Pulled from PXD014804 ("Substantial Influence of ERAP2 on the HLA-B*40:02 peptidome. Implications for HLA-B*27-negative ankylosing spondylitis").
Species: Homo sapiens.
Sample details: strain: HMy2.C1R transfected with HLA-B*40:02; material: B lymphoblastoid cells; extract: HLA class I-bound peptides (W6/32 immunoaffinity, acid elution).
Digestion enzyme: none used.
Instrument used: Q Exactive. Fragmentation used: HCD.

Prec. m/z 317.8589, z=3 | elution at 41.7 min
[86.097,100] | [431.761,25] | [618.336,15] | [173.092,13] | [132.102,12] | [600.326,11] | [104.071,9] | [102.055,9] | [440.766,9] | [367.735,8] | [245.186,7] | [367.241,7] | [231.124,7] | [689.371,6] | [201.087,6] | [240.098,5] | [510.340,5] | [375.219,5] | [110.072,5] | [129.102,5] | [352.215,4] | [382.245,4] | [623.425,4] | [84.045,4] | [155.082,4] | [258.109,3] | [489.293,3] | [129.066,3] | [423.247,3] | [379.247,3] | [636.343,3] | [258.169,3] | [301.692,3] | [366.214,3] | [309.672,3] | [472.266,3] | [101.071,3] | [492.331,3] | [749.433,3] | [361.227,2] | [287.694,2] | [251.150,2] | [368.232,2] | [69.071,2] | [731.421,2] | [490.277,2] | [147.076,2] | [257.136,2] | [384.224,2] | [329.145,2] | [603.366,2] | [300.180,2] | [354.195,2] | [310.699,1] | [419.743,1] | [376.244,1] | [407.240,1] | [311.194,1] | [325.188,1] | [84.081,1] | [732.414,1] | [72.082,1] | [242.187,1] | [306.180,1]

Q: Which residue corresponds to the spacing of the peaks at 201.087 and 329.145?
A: The match is glutamine (Q): gap 128.058, residue mass 128.059.

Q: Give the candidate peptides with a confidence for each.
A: AEQIKHIL - 0.99

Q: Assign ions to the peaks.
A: 86.097: imm(L/I), 431.761: y7-H2O^2, 173.092: a2, 132.102: y1, 102.055: imm(E), 440.766: y7^2, 367.735: y6-NH3^2, 245.186: y2, 689.371: b6-H2O, 201.087: b2, 240.098: int EQ-H2O, 510.340: y4, 110.072: imm(H), 382.245: y3, 623.425: y5, 84.045: imm(E-H2O), 258.109: int EQ, 379.247: int IKH, 101.071: imm(Q), 492.331: y4-H2O, 251.150: int HI, 329.145: b3, 354.195: b6^2, 376.244: y6^2, 84.081: imm(K-NH3), 242.187: int IK